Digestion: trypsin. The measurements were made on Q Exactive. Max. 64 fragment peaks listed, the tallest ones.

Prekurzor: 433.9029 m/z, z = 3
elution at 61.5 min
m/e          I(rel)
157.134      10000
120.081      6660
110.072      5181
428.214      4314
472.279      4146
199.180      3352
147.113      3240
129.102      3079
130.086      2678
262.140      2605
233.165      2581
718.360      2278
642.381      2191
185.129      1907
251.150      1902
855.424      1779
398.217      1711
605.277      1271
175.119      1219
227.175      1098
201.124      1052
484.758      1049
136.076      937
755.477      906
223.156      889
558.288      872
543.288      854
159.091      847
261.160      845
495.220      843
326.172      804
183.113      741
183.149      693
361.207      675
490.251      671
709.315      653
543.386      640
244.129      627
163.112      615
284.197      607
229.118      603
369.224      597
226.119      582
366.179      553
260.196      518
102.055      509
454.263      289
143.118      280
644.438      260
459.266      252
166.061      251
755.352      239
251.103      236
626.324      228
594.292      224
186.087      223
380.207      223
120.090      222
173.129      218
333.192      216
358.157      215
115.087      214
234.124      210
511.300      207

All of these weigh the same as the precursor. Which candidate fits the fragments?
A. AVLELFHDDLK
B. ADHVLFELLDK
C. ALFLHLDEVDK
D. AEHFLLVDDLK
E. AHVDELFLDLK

C, which is ALFLHLDEVDK. Matched b and y ions: 4 for A, 2 for B, 11 for C, 3 for D and 2 for E.

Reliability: almost certain
Peak identities: 147.113 y1 +K; 262.140 y2 +D; 361.207 y3 +V; 490.251 y4 +E; 605.277 y5 +D; 718.360 y6 +L; 855.424 y7 +H; 428.214 y7 2+; 484.758 y8 2+ +L; 558.288 y9 2+ +F; 185.129 b2 +AL; 129.102 y1-H2O; 130.086 y1-NH3; 244.129 y2-H2O; 157.134 a2; 201.124 internal LD-CO; 223.156 internal LH-CO; 229.118 internal LD; 233.165 internal LF-CO; 251.150 internal LH; 261.160 internal LF; 366.179 internal HLD; 398.217 internal FLH; 495.220 internal HLDE; 511.300 internal LFLH; 102.055 Imm-E; 110.072 Imm-H; 120.081 Imm-F